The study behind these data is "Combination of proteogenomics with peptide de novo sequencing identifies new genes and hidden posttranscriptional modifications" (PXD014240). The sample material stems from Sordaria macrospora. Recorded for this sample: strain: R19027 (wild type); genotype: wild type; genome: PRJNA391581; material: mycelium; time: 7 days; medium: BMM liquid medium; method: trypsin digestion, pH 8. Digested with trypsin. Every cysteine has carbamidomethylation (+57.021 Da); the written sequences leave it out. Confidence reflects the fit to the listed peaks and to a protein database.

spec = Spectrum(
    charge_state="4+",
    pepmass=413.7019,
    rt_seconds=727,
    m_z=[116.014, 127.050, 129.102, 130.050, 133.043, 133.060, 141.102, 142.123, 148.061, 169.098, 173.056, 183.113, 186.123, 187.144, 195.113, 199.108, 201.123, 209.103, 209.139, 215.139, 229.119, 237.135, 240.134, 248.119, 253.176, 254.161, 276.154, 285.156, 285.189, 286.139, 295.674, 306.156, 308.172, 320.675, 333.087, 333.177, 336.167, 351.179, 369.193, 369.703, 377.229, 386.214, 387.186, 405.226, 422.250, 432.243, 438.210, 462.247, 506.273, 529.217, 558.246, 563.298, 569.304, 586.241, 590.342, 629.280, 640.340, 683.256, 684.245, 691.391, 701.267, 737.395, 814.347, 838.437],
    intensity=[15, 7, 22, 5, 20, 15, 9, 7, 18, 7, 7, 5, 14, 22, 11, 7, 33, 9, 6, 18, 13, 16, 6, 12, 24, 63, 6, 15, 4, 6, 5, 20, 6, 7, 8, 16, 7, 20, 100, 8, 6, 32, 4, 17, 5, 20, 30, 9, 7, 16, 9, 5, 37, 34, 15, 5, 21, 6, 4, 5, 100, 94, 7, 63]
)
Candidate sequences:
- RPDCGDITPAHVGKE, probability 0.99
PTMs: only the fixed ones
Formula: C68H110N22O24S
Explained intensity: 79%
Bonds covered: 13 of 14
Protein: Trehalase (SMACR_00220, A0A8S9A3Y8)
Location: 636-650
Protein's organism: Sordaria macrospora
Measured neutral mass: 1650.778 Da
Peptide ends: one end was not made by the enzyme
Order not shown by the fragments: R1-P2
Ion assignments:
148.061 y1 +E
276.154 y2 +K
333.177 y3 +G
432.243 y4 +V
569.304 y5 +H
285.156 y5(2+)
640.340 y6 +A
320.675 y6(2+)
737.395 y7 +P
838.437 y8 +T
254.161 b2 +RP
369.193 b3 +D
529.217 b4 +C
586.241 b5 +G
701.267 b6 +D
814.347 b7 +I
130.050 y1-H2O
237.135 b2-NH3
351.179 b3-H2O
683.256 b6-H2O
684.245 b6-NH3
558.246 a5
141.102 int(PA-CO)
169.098 int(PA)
173.056 int(GD)
186.123 int(GK)
187.144 int(IT-CO)
199.108 int(TP)
201.123 int(DI-CO)
209.103 int(AH)
215.139 int(IT)
229.119 int(DI)
285.189 int(VGK)
286.139 int(GDI)
306.156 int(PAH)
308.172 int(AHV)
333.087 int(DCG)
387.186 int(GDIT)
405.226 int(PAHV)
422.250 int(HVGK)
462.247 int(PAHVG)
590.342 int(PAHVGK)
133.043 imm(C(cam))